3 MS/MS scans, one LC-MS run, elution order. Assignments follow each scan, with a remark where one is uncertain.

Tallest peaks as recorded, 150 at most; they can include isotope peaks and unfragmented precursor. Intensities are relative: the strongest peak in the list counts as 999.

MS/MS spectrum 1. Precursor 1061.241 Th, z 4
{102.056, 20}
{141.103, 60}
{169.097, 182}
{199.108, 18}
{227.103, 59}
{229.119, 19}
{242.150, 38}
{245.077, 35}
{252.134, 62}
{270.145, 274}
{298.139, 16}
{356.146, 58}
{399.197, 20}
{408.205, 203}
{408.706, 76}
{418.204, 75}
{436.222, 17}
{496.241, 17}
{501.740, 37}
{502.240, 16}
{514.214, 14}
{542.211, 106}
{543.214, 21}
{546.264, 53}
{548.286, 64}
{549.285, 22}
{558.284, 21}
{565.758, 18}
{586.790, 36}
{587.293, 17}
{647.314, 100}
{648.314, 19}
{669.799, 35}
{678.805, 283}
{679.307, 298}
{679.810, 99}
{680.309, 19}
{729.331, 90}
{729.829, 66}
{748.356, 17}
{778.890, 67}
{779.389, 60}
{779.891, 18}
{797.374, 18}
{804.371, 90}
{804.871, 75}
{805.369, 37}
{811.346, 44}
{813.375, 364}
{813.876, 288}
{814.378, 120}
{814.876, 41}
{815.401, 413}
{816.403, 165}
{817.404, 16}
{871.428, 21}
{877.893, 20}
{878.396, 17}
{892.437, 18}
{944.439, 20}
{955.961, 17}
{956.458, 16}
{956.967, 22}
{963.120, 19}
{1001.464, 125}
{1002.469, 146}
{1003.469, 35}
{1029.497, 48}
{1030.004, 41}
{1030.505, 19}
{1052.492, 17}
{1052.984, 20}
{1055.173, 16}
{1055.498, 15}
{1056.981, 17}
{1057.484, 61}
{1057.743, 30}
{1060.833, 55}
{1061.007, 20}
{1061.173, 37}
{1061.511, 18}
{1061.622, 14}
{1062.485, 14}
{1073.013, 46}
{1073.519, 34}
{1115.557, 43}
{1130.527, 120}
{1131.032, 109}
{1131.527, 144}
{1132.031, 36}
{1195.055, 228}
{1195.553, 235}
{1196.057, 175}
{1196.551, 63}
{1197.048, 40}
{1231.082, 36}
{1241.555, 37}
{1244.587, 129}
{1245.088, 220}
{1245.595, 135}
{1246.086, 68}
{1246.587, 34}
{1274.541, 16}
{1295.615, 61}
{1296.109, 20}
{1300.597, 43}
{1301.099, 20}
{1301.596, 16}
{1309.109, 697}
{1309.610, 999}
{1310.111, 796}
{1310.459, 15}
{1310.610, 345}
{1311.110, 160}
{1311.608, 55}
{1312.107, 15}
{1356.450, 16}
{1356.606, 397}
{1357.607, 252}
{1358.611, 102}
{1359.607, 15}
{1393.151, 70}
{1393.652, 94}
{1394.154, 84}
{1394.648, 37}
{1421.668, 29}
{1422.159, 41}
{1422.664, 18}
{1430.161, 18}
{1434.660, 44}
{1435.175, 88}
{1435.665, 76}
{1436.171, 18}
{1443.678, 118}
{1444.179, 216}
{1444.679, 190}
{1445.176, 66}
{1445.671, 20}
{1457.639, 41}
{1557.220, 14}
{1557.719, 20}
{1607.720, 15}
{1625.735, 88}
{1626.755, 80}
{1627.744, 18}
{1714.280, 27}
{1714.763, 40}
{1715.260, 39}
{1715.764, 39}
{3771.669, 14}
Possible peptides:
1) RYVEPPEMIGPMRPEQFSDEVEPATPEEGEPATQRQD 99%
Molecular formula: C181H277N49O65S2
Ion assignments: immonium E = 102.056, internal PA-CO = 141.103, internal PA = 169.097, internal TP = 199.108, internal EP = 227.103, internal VE = 229.119, y2-NH3 = 245.077, internal PAT-H2O = 252.134, internal PAT = 270.145, internal EPA = 298.139, internal PEE = 356.146, y7-H2O 2+ = 399.197, y7 2+ = 408.205, y7 2+ iso1 = 408.706, y3 = 418.204, b7 2+ = 436.222, internal PATPE = 496.241, b8 2+ = 501.740, b8 2+ iso1 = 502.240, internal PEEGE = 542.211, internal PEEGE iso1 = 543.214, y4 = 546.264, b4 = 548.286, b4 iso1 = 549.285, b9 2+ = 558.284, y10 2+ = 565.758, b10 2+ = 586.790, b10 2+ iso1 = 587.293, y5 = 647.314, y5 iso1 = 648.314, y12-H2O 2+ = 669.799, y12 2+ = 678.805, y12 2+ iso1 = 679.307, y12 2+ iso2 = 679.810, y12 2+ iso3 = 680.309, y13 2+ = 729.331, y13 2+ iso1 = 729.829, b13 2+ = 778.890, b13 2+ iso1 = 779.389, b13 2+ iso2 = 779.891, y15-H2O 2+ = 804.371, y15-H2O 2+ iso1 = 804.871, y15-H2O 2+ iso2 = 805.369, y15 2+ = 813.375, y15 2+ iso1 = 813.876, y15 2+ iso2 = 814.378, y15 2+ iso3 = 814.876, y7 = 815.401, y7 iso1 = 816.403, y7 iso2 = 817.404, b7 = 871.428, y16 2+ = 877.893, y16 2+ iso1 = 878.396, y8 = 944.439, b16 2+ = 955.961, b16 2+ iso1 = 956.458, b16 2+ iso2 = 956.967, y9 = 1001.464, b8 = 1002.469, b8 iso1 = 1003.469, b17 2+ = 1029.497, b17 2+ iso1 = 1030.004, b17 2+ iso2 = 1030.505, prec-NH3 4+ = 1056.981, b18 2+ = 1073.013, b18 2+ iso1 = 1073.519, b9 = 1115.557, b20 2+ = 1195.055, b20 2+ iso1 = 1195.553, b20 2+ iso2 = 1196.057, b20 2+ iso3 = 1196.551, y11-H2O = 1241.555, b21 2+ = 1244.587, b21 2+ iso1 = 1245.088, b21 2+ iso2 = 1245.595, b21 2+ iso3 = 1246.086, b22-NH3 2+ = 1300.597, b22-NH3 2+ iso1 = 1301.099, b22-NH3 2+ iso2 = 1301.596, b22 2+ = 1309.109, b22 2+ iso1 = 1309.610, b22 2+ iso2 = 1310.111, b22 2+ iso3 = 1310.610, y12 = 1356.606, y12 iso1 = 1357.607, y12 iso2 = 1358.611, y12 iso3 = 1359.607, b24 2+ = 1393.151, b24 2+ iso1 = 1393.652, b24 2+ iso2 = 1394.154, b24 2+ iso3 = 1394.648, b25-H2O 2+ = 1434.660, b25-NH3 2+ = 1435.175, b25-NH3 2+ iso1 = 1435.665, b25-NH3 2+ iso2 = 1436.171, b25 2+ = 1443.678, b25 2+ iso1 = 1444.179, b25 2+ iso2 = 1444.679, b25 2+ iso3 = 1445.176, y13 = 1457.639, y15-H2O = 1607.720, y15 = 1625.735, b30 2+ = 1714.280

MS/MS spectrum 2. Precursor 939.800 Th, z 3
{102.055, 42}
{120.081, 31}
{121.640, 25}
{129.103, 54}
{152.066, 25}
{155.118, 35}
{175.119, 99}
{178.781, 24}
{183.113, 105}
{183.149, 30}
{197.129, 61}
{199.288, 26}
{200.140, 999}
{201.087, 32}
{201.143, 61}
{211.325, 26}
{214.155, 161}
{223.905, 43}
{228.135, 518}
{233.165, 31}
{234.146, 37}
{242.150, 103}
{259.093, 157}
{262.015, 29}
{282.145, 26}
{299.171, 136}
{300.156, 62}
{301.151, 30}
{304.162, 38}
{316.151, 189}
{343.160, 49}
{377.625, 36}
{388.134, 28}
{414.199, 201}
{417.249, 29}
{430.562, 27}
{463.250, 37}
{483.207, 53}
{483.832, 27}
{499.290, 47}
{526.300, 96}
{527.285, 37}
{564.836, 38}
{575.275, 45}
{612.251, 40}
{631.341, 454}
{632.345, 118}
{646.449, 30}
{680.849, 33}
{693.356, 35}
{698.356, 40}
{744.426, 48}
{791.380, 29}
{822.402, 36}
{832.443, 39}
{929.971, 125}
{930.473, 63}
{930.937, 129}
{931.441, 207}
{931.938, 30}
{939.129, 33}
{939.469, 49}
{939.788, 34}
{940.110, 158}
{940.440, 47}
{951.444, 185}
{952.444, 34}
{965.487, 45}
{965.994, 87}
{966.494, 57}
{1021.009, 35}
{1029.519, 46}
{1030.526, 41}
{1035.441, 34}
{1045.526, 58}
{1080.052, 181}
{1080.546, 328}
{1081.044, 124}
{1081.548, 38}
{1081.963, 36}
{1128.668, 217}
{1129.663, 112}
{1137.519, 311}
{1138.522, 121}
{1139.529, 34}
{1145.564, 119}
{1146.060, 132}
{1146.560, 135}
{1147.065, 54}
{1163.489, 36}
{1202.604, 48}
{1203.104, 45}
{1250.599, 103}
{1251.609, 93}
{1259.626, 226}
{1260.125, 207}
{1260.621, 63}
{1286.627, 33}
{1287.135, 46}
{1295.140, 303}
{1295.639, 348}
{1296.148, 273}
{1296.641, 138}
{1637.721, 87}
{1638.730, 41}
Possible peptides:
1) NIADLMTQAGVEELESENKIPATQKS at M+1 90%
Molecular formula: C118H198N32O45S
Ion assignments: immonium E = 102.055, a2 = 200.140, a2 iso1 = 201.143, b2 = 228.135, y2 = 234.146, internal EE = 259.093, b3-NH3 = 282.145, b3 = 299.171, internal IAD = 300.156, internal TQA = 301.151, b4 = 414.199, y4 = 463.250, a5 = 499.290, internal PATQK = 526.300, b5 = 527.285, y6 = 631.341, y6 iso1 = 632.345, y7 = 744.426, y17 2+ = 929.971, y17 2+ iso1 = 930.473, prec 3+ = 939.469, y18 2+ = 965.487, y18 2+ iso1 = 965.994, y18 2+ iso2 = 966.494, y19-NH3 2+ = 1021.009, y19 2+ = 1029.519, y20 2+ = 1080.052, y20 2+ iso1 = 1080.546, y20 2+ iso2 = 1081.044, y20 2+ iso3 = 1081.548, y21 2+ = 1145.564, y21 2+ iso1 = 1146.060, y21 2+ iso2 = 1146.560, y21 2+ iso3 = 1147.065, y23-H2O 2+ = 1250.599, y23 2+ = 1259.626, y23 2+ iso1 = 1260.125, y23 2+ iso2 = 1260.621, y24-NH3 2+ = 1286.627, y24-NH3 2+ iso1 = 1287.135, y24 2+ = 1295.140, y24 2+ iso1 = 1295.639, y24 2+ iso2 = 1296.148, y24 2+ iso3 = 1296.641

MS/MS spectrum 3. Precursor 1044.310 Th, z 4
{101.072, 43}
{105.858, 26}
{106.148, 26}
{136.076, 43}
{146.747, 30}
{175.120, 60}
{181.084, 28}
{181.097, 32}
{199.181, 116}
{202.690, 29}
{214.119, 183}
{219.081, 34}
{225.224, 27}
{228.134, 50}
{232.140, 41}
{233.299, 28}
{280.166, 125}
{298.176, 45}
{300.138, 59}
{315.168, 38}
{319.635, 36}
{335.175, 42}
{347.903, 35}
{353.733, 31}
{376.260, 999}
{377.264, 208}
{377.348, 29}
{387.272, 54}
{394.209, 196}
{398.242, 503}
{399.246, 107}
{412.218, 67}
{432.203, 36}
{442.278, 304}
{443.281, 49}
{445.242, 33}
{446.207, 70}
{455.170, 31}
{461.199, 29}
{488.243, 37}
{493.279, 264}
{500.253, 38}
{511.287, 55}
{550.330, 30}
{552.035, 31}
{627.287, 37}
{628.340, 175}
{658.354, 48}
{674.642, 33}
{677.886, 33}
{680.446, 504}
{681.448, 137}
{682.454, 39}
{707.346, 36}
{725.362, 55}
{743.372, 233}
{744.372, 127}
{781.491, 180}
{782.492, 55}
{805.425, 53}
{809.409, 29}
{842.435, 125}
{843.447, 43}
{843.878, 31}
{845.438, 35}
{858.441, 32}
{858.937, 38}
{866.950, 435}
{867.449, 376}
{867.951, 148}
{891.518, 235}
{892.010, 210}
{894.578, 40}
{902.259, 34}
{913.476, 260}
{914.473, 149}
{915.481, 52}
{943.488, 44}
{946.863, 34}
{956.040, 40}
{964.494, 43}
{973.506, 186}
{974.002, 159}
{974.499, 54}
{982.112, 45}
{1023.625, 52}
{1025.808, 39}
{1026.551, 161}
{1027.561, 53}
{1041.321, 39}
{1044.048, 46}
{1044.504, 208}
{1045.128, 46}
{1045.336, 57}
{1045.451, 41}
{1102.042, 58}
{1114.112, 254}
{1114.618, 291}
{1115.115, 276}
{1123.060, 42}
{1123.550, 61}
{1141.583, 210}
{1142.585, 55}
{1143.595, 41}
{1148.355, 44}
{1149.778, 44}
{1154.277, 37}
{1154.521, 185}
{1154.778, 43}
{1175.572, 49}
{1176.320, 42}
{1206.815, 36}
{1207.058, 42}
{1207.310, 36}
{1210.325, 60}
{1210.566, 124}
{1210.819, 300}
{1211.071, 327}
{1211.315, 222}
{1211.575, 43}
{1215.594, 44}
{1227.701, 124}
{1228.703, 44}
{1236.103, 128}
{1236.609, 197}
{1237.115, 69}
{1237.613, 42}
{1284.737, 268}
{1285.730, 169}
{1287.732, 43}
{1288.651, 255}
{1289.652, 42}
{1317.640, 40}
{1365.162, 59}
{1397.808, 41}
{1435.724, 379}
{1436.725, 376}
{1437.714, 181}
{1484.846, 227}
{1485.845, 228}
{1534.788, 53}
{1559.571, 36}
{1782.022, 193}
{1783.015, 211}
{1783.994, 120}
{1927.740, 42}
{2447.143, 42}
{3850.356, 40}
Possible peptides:
1) EAMN[Deamidated]YEGSPIKVTLATLKMSVQPTVSLGGFEITPPVVLR 50%
2) EAMNYEGSPIKVTLATLKMSVQ[Deamidated]PTVSLGGFEITPPVVLR 30%
3) EAMNYEGSPIKVTLATLKMSVQPTVSLGGFEITPPVVLR at M+1 10%
Ion assignments under the best match: immonium Q = 101.072, immonium Y = 136.076, y1 = 175.120, internal LGG = 228.134, internal SPI-H2O = 280.166, internal SPI = 298.176, internal SVQ = 315.168, y3 = 387.272, internal SVQP = 412.218, internal MSVQ = 446.207, y6 = 680.446, y6 iso1 = 681.448, y6 iso2 = 682.454, y7 = 781.491, y7 iso1 = 782.492, y17 2+ = 891.518, y8 = 894.578, y9 = 1023.625, y21 2+ = 1114.112, y21 2+ iso1 = 1114.618, y21 2+ iso2 = 1115.115, y11 = 1227.701, y11 iso1 = 1228.703, y12 = 1284.737, y12 iso1 = 1285.730, y13 = 1397.808, y14 = 1484.846, y14 iso1 = 1485.845, y17 = 1782.022, y17 iso1 = 1783.015

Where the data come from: Origin (species): Homo sapiens. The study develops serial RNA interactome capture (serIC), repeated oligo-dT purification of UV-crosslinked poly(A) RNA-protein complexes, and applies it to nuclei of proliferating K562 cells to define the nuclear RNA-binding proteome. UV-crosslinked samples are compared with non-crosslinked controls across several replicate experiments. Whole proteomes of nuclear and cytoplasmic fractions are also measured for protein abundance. Experimental condition: strain: K562; material: cytoplasmic fraction; extract: total protein; method: nanoLC-MS/MS Q Exactive Plus, data-dependent. Acquired with HCD fragmentation.